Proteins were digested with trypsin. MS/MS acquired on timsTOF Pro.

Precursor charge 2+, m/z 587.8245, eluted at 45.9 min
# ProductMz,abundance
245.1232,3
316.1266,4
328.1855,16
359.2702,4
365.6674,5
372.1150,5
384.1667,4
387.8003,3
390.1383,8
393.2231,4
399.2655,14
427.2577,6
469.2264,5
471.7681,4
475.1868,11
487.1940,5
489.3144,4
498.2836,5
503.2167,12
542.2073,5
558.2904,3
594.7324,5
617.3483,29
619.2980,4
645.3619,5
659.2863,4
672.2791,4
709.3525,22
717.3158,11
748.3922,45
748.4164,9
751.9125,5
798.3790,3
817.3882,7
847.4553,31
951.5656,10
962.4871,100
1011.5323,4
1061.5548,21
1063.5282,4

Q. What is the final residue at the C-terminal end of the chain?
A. K, lysine.

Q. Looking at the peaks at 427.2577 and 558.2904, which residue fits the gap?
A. Observed 131.0327, residue mass 131.0405, matched to methionine (M).

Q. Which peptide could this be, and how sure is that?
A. LVDVMEELVK
Chance of being right: 0.99

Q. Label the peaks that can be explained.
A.
m/z 359.27: y3 +LVK
m/z 617.35: y5 +EE
m/z 748.39: y6 +M
m/z 847.46: y7 +V
m/z 962.49: y8 +D
m/z 1061.55: y9 +V
m/z 328.19: b3 +LVD
m/z 427.26: b4 +V
m/z 558.29: b5 +M
m/z 798.38: b7-H2O
m/z 475.19: DVME internal
m/z 503.22: MEEL internal

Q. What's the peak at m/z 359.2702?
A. The signal at m/z 359.2702 is annotated y3: the last 3 residues (LVK), charge 1+.

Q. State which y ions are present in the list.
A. y3, y5, y6, y7, y8 and y9.